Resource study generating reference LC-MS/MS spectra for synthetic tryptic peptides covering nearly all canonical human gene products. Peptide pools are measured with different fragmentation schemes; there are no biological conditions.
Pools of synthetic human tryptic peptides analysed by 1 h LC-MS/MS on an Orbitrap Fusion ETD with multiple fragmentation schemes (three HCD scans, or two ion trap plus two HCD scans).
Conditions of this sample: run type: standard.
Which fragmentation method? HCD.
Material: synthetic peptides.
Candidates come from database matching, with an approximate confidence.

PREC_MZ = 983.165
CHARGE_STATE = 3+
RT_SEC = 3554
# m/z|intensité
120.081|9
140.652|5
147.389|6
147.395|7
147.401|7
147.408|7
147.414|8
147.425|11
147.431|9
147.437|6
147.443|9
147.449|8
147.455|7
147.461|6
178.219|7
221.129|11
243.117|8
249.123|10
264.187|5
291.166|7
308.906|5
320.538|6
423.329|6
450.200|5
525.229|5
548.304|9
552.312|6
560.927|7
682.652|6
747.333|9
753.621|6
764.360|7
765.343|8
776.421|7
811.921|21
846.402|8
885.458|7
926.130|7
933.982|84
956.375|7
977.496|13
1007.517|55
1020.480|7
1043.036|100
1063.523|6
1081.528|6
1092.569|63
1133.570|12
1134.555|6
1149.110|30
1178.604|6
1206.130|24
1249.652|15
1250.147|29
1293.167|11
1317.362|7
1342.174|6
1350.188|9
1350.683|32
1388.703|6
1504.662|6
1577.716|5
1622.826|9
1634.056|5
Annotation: 291.166 = y3 | 548.304 = y6 | 776.421 = y8 | 1020.480 = y10 | 1133.570 = y11 | 1622.826 = y16 | 811.921 = y16 2+ | 885.458 = y17 2+ | 933.982 = y18 2+ | 1007.517 = y19 2+ | 1043.036 = y20 2+ | 1092.569 = y21 2+ | 1149.110 = y22 2+ | 1206.130 = y23 2+ | 1249.652 = y24 2+ | 1293.167 = y25 2+ | 1350.188 = y26 2+ | 249.123 = b2 | 450.200 = b4 | 764.360 = b7 | 1081.528 = b10 | 747.333 = b7-NH3 | 846.402 = b8-NH3 | 1063.523 = b10-H2O | 221.129 = a2 | 977.496 = precursor-NH3 3+ | 120.081 = imm F | 1250.147 = y24 2+ iso1
Top candidate: FTNSSNLVAFPFPHAAILEDLDGSLSGK 99%
Modified residues: none; Calculated mass: 2946.4763 Da; Observed mass: 2946.473 Da